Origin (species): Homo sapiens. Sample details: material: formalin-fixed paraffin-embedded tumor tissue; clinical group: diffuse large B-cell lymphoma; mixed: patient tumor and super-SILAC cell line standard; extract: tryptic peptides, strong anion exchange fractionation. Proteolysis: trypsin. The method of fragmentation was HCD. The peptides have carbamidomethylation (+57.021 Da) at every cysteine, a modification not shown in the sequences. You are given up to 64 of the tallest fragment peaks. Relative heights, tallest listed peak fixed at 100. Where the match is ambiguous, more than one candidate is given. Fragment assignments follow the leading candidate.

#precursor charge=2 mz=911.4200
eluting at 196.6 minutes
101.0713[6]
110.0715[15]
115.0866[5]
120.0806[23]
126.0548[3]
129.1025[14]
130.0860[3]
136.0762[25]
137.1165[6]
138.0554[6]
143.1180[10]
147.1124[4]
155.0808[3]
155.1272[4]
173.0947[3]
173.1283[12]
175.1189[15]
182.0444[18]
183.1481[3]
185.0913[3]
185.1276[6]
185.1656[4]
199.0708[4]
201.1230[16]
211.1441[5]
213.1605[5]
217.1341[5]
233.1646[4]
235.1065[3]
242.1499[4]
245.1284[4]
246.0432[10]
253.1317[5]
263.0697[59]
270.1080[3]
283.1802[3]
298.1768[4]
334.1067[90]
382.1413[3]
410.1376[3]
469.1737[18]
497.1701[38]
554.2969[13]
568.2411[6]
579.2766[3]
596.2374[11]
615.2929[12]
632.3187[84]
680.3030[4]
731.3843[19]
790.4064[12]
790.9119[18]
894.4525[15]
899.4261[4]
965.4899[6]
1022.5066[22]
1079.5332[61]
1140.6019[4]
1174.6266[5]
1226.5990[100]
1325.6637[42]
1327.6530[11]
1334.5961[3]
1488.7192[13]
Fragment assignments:
m/z 175.1189: y1
m/z 632.3187: y5
m/z 731.3843: y6
m/z 894.4525: y7
m/z 965.4899: y8
m/z 1022.5066: y9
m/z 1079.5332: y10
m/z 1226.5990: y11
m/z 1325.6637: y12
m/z 1488.7192: y13
m/z 263.0697: b2
m/z 334.1067: b3
m/z 497.1701: b4
m/z 596.2374: b5
m/z 615.2929: y5-NH3
m/z 199.0708: b2-CH4SO
m/z 270.1080: b3-CH4SO
m/z 469.1737: a4
m/z 568.2411: a5
m/z 173.1283: int. LS-CO
m/z 183.1481: int. PL-CO
m/z 201.1230: int. LS
m/z 211.1441: int. PL
m/z 235.1065: int. AY
m/z 298.1768: int. PLS
m/z 382.1413: int. M(ox)AY
m/z 120.0806: immonium F
m/z 136.0762: immonium Y
Proposed sequence: DM(ox)AYVFGGAYVPLSCR 99%
Calculated monoisotopic mass: 1820.8226 Da
Precursor error: +1.6 ppm
Matched intensity: 75%
Species: Homo sapiens